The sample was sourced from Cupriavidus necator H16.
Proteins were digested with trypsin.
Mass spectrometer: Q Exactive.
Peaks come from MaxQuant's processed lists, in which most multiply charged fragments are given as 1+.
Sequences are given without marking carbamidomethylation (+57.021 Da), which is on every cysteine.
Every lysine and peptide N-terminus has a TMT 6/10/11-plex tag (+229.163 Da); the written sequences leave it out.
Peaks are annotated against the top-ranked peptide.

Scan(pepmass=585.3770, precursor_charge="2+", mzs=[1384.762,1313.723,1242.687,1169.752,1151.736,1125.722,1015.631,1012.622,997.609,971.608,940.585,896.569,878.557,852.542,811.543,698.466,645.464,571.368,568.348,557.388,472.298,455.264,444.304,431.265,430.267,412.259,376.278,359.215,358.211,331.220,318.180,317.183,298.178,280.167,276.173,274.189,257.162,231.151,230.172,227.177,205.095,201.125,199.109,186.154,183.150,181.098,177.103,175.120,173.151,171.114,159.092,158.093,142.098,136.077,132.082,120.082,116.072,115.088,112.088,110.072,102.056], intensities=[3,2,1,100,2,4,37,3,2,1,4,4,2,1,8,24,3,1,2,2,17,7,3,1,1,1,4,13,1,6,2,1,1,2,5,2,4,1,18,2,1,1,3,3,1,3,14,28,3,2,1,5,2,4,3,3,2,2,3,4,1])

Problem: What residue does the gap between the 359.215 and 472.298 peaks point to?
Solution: The match is leucine or isoleucine (L/I): gap 113.083, residue mass 113.084.

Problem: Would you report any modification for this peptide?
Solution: No, none.

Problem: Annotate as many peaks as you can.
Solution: 175.12 y1 | 274.19 y2 | 811.54 y7 | 359.22 b1 | 472.30 b2 | 698.47 b4 | 896.57 b6 | 158.09 y1-NH3 | 257.16 y2-NH3 | 358.21 y3-NH3 | 455.26 y4-NH3 | 568.35 y5-NH3 | 878.56 b6-H2O | 331.22 a1 | 444.30 a2 | 557.39 a3 | 1169.75 p | 280.17 int(PTV-H2O) | 298.18 int(PTV) | 102.06 imm. E | 112.09 imm. R-NH3 | 230.17 cleaved tag

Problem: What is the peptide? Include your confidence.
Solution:
  EIILPTVR [95%]

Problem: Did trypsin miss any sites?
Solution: None present.

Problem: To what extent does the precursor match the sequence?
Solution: The theoretical value, m/z 585.3764, yields a relative error of +1.0 ppm.

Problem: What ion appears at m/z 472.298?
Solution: m/z 472.298, ion b2, the first 2 residues (EI), charge 1+.

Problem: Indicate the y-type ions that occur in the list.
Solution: y1, y2 and y7.